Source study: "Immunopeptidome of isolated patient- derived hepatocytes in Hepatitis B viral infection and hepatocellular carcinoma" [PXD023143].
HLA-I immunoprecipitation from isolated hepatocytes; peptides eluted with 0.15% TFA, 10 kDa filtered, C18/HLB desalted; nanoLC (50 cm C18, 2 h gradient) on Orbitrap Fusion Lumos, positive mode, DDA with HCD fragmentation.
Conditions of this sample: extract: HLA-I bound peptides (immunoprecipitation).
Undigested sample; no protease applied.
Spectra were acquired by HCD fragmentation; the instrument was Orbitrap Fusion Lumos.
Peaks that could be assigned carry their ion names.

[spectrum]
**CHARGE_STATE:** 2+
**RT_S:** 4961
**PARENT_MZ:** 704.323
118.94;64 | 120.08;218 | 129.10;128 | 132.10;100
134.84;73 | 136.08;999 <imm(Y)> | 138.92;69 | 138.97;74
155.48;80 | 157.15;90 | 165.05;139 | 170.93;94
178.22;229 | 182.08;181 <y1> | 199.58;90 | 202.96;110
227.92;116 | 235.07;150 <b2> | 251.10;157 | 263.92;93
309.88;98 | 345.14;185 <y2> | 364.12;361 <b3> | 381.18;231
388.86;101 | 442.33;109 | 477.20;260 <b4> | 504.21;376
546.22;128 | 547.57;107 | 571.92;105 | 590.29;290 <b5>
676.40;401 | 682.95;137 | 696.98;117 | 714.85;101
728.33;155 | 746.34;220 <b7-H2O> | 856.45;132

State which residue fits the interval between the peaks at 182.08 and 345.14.
The observed gap, 163.06, agrees with the residue mass of tyrosine (Y), 163.06.

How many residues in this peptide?
Peptide length = 12 residues.

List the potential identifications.
M[Oxidation]SELISSIADYY (very high)

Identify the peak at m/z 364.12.
The ion at m/z 364.12 is b3, corresponding to the first 3 residues (MSE), charge 1+.

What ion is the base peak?
The peak at m/z 136.08 is the ion imm(Y), which here means the immonium ion of tyrosine.

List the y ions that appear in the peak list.
y1 and y2.

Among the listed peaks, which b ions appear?
b2, b3, b4 and b5.